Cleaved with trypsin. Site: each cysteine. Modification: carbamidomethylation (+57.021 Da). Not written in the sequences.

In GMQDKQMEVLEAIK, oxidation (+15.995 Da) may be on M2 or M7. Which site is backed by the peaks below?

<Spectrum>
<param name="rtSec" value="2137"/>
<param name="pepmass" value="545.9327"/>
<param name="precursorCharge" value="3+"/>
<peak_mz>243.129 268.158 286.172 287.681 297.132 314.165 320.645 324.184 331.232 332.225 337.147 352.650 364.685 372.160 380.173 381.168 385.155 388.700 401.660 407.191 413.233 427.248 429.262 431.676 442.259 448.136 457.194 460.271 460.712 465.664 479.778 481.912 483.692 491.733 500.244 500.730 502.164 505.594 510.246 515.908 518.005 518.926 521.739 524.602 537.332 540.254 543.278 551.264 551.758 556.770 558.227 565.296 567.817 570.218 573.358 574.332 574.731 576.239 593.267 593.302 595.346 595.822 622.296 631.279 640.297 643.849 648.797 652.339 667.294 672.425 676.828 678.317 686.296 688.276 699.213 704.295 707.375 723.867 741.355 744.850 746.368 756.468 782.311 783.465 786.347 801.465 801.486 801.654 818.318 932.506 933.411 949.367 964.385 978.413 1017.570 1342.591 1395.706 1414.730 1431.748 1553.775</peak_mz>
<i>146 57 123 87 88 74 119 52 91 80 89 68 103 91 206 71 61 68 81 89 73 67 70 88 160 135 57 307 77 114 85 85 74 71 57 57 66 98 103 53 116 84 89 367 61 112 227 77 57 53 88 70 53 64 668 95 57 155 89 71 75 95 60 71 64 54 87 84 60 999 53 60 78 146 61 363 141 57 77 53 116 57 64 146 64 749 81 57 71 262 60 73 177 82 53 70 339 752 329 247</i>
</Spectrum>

The ions b6 at 704.295, y8 at 932.506 and y12 at 1431.748 fit M2 and not M7. Localized to M2: GM(+15.99)QDKQMEVLEAIK.

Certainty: 0.98
Interpreted peaks: 672.425 (y6); 1414.730 (y12-NH3); 801.465 (y7); 573.358 (y5); 524.602 (precursor-CH4SO³⁺); 704.295 (b6); 1431.748 (y12); 460.271 (y4); 932.506 (y8); 964.385 (b8); 442.259 (y4-H2O); 576.239 (b5); 783.465 (y7-H2O); 707.375 (y12-H2O²⁺); 540.254 (precursor-NH3³⁺); 331.232 (y3); 558.227 (b5-H2O); 652.339 (y11²⁺); 686.296 (b6-H2O); 413.233 (internal VLEA); 818.318 (b7-NH3); 352.650 (b6²⁺); 640.297 (b6-CH4SO); 500.244 (internal QDKQ)